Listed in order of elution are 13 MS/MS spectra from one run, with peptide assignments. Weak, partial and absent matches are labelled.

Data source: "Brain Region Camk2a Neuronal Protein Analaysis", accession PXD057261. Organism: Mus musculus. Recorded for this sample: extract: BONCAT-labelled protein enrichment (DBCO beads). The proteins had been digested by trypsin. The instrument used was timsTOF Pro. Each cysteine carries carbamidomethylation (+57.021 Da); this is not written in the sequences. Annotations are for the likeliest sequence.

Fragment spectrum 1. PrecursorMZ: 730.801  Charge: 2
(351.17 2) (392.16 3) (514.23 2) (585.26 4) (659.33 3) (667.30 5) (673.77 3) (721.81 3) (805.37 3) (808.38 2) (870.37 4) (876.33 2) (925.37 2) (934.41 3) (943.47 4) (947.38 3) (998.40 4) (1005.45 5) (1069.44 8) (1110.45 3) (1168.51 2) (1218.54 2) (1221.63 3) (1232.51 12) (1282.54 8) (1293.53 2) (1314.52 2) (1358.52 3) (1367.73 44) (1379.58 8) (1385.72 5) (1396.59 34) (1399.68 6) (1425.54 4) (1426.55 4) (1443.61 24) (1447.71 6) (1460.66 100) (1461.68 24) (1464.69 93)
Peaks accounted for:
| m/z | ion |
|---|---|
| 351.17 | y3 |
| 392.16 | b3 |
| 514.23 | y4 |
| 585.26 | y5 |
| 673.77 | y11^2 |
| 721.81 | p-H2O^2 |
| 805.37 | y7-CH4SO |
| 876.33 | b7 |
| 934.41 | y8-CH4SO |
| 947.38 | b8 |
| 998.40 | y8 |
| 1005.45 | y9-CH4SO |
| 1069.44 | y9 |
| 1110.45 | b9 |
| 1168.51 | y10-CH4SO |
| 1232.51 | y10 |
Possible peptides:
  NNYAEM[Oxidation]HAYM[Oxidation]GK | 90%
PTMs: oxidation on M6 and oxidation on M10; Monoisotopic mass: 1459.5860 Da; Organism: Mus musculus; Precursor neutral mass: 1459.587 Da

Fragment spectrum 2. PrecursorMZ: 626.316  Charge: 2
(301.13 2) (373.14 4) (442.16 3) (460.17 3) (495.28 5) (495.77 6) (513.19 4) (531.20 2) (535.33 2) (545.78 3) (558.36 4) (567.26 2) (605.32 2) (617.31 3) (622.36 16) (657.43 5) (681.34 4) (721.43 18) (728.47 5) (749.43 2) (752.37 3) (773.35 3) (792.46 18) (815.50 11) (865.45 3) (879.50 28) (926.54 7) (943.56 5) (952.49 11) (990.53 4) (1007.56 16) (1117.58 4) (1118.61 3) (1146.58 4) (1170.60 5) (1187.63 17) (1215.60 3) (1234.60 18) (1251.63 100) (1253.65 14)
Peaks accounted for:
| m/z | ion |
|---|---|
| 373.14 | b3 |
| 442.16 | b4-H2O |
| 460.17 | b4 |
| 495.28 | y9-H2O^2 |
| 495.77 | y9-NH3^2 |
| 513.19 | b5-H2O |
| 531.20 | b5 |
| 535.33 | y4 |
| 558.36 | y5-CH4SO |
| 617.31 | p-H2O^2 |
| 622.36 | y5 |
| 657.43 | y6-CH4SO |
| 721.43 | y6 |
| 728.47 | y7-CH4SO |
| 792.46 | y7 |
| 815.50 | y8-CH4SO |
| 879.50 | y8 |
| 943.56 | y9-CH4SO |
| 990.53 | y9-NH3 |
| 1007.56 | y9 |
| 1251.63 | p |
Possible peptides:
  DEQSAVSM[Oxidation]LKK | 99%
PTMs: oxidation on M8; Monoisotopic mass: 1250.6177 Da; Organism: Mus musculus; Precursor neutral mass: 1250.617 Da

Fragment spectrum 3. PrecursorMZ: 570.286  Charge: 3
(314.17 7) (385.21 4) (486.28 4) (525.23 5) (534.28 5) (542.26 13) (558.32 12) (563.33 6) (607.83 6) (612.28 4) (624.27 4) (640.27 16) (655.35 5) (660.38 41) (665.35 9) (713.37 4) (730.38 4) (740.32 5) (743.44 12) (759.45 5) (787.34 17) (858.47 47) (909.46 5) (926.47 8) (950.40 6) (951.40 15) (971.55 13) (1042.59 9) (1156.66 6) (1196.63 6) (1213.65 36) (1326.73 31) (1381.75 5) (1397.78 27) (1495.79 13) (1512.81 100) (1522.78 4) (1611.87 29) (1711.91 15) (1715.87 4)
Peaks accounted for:
| m/z | ion |
|---|---|
| 525.23 | b8^2 |
| 563.33 | y4 |
| 640.27 | b5 |
| 660.38 | y5 |
| 759.45 | y6 |
| 787.34 | b6 |
| 950.40 | b7 |
Possible peptides:
  [Gln->pyro-Glu]-QRDQEFYVPYRPK | 90%
PTMs: cyclisation to pyroglutamate on the N-terminus; Monoisotopic mass: 1707.8369 Da; Organism: Mus musculus; Precursor neutral mass: 1707.836 Da

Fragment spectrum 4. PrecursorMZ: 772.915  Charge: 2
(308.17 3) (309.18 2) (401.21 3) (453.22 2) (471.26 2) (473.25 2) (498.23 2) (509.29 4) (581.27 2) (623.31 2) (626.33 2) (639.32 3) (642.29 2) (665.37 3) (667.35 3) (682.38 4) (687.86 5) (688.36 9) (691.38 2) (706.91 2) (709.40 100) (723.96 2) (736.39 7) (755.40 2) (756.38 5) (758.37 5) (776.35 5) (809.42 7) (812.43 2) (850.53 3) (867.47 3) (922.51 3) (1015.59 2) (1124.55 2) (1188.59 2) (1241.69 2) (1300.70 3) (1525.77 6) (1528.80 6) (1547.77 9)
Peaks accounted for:
| m/z | ion |
|---|---|
| 308.17 | b3 |
| 623.31 | b6 |
| 626.33 | b12-H2O^2 |
| 687.86 | y12^2 |
| 736.39 | b7 |
| 809.42 | y7 |
| 922.51 | y8 |
| 1124.55 | y10 |
Possible peptides:
  GLHLSDIPIHDATR | 90%
PTMs: none; Monoisotopic mass: 1543.8107 Da; Organism: Mus musculus; Precursor neutral mass: 1543.815 Da

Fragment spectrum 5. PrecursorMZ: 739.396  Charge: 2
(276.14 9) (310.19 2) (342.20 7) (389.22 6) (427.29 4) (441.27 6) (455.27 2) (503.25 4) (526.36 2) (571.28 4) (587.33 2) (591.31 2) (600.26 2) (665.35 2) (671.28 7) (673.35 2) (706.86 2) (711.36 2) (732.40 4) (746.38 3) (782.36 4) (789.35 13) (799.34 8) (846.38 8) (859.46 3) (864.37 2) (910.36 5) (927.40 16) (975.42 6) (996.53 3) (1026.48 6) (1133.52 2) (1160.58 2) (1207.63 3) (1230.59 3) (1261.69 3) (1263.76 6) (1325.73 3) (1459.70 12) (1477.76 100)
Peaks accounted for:
| m/z | ion |
|---|---|
| 732.40 | b7 |
| 746.38 | y6 |
| 859.46 | y7 |
| 996.53 | y8 |
Possible peptides:
  [Gln->pyro-Glu]-QLLSGHLTQDQVR | 90%
PTMs: cyclisation to pyroglutamate on the N-terminus; Monoisotopic mass: 1476.7685 Da; Organism: Mus musculus; Precursor neutral mass: 1476.777 Da
Further peaks fit a co-eluting peptide: FQILEGPPESM[Oxidation]GR [z=2] - b2 276.14, b3 389.22, y7 789.35, y8 846.38, y9 975.42

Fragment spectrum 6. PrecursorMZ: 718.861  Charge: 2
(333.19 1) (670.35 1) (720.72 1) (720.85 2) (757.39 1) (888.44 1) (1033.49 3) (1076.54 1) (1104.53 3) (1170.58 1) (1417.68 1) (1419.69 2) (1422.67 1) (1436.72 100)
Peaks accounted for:
| m/z | ion |
|---|---|
| 333.19 | y2 |
| 670.35 | b6 |
| 757.39 | b7 |
| 1033.49 | b9 |
| 1076.54 | a10 |
| 1104.53 | b10 |
| 1436.72 | p |
Possible peptides:
  REEALASFEAWK | 90%
PTMs: none; Monoisotopic mass: 1435.7096 Da; Organism: Mus musculus; Precursor neutral mass: 1435.707 Da

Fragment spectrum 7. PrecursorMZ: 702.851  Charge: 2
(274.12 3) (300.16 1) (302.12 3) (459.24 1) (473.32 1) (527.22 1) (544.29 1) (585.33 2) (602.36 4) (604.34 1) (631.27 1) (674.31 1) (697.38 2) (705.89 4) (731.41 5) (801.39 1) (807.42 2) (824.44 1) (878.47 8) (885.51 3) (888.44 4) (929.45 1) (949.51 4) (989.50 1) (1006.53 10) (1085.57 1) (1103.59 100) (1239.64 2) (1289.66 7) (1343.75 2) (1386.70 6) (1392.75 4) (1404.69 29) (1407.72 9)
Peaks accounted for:
| m/z | ion |
|---|---|
| 274.12 | a2 |
| 300.16 | internal EGL |
| 302.12 | b2 |
| 473.32 | y4 |
| 527.22 | b5 |
| 585.33 | y5-NH3 |
| 602.36 | y5 |
| 631.27 | internal PGAFEE |
| 731.41 | y6 |
| 878.47 | y7 |
| 949.51 | y8 |
| 989.50 | y9-NH3 |
| 1006.53 | y9 |
| 1085.57 | y10-H2O |
| 1103.59 | y10 |
| 1289.66 | y11 |
| 1404.69 | p |
Possible peptides:
  DWPGAFEEGLKR | 99%
PTMs: none; Monoisotopic mass: 1403.6834 Da; Organism: Mus musculus; Precursor neutral mass: 1403.687 Da

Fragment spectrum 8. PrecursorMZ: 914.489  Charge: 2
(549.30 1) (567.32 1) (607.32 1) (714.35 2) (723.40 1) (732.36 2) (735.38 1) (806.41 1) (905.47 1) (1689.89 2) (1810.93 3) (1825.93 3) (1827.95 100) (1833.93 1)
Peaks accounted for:
| m/z | ion |
|---|---|
| 607.32 | b5 |
| 723.40 | y6 |
| 735.38 | b6 |
| 806.41 | b7 |
| 905.47 | p-H2O^2 |
| 1827.95 | p |
Possible peptides:
  HQVLEQALADYAQTIK | 90%
PTMs: none; Monoisotopic mass: 1826.9527 Da; Organism: Mus musculus; Precursor neutral mass: 1826.963 Da

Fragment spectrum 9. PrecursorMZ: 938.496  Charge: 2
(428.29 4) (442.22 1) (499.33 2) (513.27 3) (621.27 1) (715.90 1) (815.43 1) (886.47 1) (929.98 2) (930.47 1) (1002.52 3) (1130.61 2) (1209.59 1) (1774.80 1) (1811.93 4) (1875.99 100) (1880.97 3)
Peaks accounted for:
| m/z | ion |
|---|---|
| 815.43 | y13^2 |
| 929.98 | p-NH3^2 |
| 1002.52 | y8 |
| 1130.61 | y9 |
| 1875.99 | p |
Possible peptides:
  FVAELWKDEIQTIQR | 60%
  other | 40%
Precursor neutral mass: 1874.977 Da

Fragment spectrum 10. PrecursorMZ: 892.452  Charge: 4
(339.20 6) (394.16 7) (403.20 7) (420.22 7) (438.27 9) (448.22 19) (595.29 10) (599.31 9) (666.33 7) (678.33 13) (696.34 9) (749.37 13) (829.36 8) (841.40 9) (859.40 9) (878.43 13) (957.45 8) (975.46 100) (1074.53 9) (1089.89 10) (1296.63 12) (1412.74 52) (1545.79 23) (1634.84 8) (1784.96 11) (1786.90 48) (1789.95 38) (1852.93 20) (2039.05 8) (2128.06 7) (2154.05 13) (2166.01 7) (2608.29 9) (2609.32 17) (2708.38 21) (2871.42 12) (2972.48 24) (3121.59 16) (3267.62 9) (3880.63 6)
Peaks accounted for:
| m/z | ion |
|---|---|
| 339.20 | internal PQL |
| 420.22 | a5 |
| 438.27 | internal VPQL |
| 448.22 | b5 |
| 595.29 | b6 |
| 666.33 | internal PM[Oxidation]PVPQ |
| 678.33 | b7-H2O |
| 696.34 | b7 |
| 749.37 | y6 |
| 841.40 | b8-H2O |
| 859.40 | b8 |
| 878.43 | y15^2 |
| 957.45 | y8-H2O |
| 975.46 | y8 |
| 1074.53 | y9 |
| 1296.63 | y23-NH3^2 |
| 1412.74 | y12 |
| 1852.93 | y16 |
| 2609.32 | y23 |
| 2708.38 | y24 |
| 2871.42 | y25 |
| 2972.48 | y26 |
Possible peptides:
  AASAFFTYVSLNQEGKPM[Oxidation]PVPQLVPETEDEKK | 90%
PTMs: oxidation on M18; Monoisotopic mass: 3565.7651 Da; Organism: Mus musculus; Precursor neutral mass: 3565.779 Da

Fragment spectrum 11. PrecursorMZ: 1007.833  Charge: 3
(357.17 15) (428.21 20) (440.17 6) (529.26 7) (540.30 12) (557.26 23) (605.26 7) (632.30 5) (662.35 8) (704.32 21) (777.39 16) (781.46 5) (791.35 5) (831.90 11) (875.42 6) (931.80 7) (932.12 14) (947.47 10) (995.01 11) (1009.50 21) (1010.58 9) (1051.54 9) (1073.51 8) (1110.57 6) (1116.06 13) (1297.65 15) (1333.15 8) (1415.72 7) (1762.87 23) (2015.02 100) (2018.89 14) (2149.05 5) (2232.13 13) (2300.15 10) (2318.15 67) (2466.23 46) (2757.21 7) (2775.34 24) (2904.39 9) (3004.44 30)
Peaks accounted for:
| m/z | ion |
|---|---|
| 357.17 | b3 |
| 428.21 | b4 |
| 529.26 | a5 |
| 557.26 | b5 |
| 704.32 | b6 |
| 777.39 | y6 |
| 791.35 | b7 |
| 831.90 | y15^2 |
| 995.01 | y18^2 |
| 1051.54 | y19^2 |
| 1073.51 | b20^2 |
| 1110.57 | y9 |
| 1116.06 | y20^2 |
| 1297.65 | y23^2 |
| 1333.15 | y24^2 |
| 2300.15 | y21-H2O |
| 2318.15 | y21 |
| 2775.34 | y25-H2O |
| 2904.39 | y26-H2O |
Possible peptides:
  VEQAEFSELNLVAHADGTYAVDM[Oxidation]QVLR | 90%
PTMs: oxidation on M23; Monoisotopic mass: 3020.4550 Da; Organism: Mus musculus; Precursor neutral mass: 3020.477 Da

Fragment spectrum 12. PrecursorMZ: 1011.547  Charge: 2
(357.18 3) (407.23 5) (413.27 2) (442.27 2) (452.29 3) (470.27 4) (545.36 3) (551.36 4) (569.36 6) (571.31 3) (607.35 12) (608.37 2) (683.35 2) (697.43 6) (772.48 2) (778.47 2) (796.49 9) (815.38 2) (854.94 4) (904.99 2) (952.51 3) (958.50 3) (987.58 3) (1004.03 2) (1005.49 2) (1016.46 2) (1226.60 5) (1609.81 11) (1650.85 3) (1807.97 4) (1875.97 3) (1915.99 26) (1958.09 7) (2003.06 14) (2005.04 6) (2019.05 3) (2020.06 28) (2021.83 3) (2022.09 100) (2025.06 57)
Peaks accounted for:
| m/z | ion |
|---|---|
| 407.23 | y3 |
| 452.29 | b5-H2O |
| 551.36 | b6-H2O |
| 569.36 | b6 |
| 607.35 | y5 |
| 608.37 | b7-H2O |
| 697.43 | b8 |
| 778.47 | b9-H2O |
| 796.49 | b9 |
| 854.94 | y17^2 |
| 1226.60 | y11 |
| 1609.81 | y16 |
| 1807.97 | y18 |
| 1875.97 | b19 |
Possible peptides:
  ITVVGVGAVGM[Oxidation]ACAISILM[Oxidation]K | 90%
PTMs: oxidation on M11 and oxidation on M19; Monoisotopic mass: 2021.0723 Da; Organism: Mus musculus; Precursor neutral mass: 2021.079 Da

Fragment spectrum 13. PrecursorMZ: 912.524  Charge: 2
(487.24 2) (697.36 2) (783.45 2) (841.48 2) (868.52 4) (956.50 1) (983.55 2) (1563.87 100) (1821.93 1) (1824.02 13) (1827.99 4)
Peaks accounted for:
| m/z | ion |
|---|---|
| 841.48 | b8 |
| 868.52 | y8 |
| 956.50 | b9 |
| 983.55 | y9 |
| 1563.87 | y15 |
| 1824.02 | p |
Possible peptides:
  LFPPSSLVDPTLAPLTR | 60%
  other | 40%
Precursor neutral mass: 1823.033 Da